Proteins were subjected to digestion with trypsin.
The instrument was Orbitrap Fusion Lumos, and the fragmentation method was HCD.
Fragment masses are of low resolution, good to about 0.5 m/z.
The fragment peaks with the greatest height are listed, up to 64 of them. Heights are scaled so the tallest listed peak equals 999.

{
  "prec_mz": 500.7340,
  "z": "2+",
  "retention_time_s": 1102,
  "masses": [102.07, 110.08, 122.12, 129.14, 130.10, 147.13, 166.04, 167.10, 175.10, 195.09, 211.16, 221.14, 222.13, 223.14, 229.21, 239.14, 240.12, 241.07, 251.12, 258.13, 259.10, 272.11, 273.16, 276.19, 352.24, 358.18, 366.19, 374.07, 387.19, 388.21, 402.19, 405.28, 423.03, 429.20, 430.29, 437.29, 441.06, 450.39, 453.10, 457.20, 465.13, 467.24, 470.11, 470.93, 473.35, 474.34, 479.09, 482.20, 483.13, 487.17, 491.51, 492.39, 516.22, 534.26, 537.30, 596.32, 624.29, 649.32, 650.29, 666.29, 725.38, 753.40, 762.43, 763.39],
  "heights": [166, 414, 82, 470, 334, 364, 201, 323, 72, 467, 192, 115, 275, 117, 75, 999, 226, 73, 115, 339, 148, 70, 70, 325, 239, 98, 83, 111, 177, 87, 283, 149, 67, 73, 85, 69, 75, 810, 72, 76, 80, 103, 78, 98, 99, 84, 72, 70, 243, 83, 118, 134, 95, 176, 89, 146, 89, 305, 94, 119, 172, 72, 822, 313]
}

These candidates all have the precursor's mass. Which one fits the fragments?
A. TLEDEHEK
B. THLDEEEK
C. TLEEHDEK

Candidate B. For the b and y ions, the match counts are 5 for A, 12 for B and 5 for C.

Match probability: 99%
Assigned peaks: 147.13 y1+, 276.19 y2+, 405.28 y3+, 534.26 y4+, 649.32 y5+, 762.43 y6+, 450.39 y7++, 239.14 b2+, 352.24 b3+, 467.24 b4+, 596.32 b5+, 725.38 b6+, 129.14 y1-H2O+, 387.19 y3-H2O+, 516.22 y4-H2O+, 221.14 b2-H2O+, 211.16 a2+, 110.08 imm H, 650.29 y5+ 13C, 763.39 y6+ 13C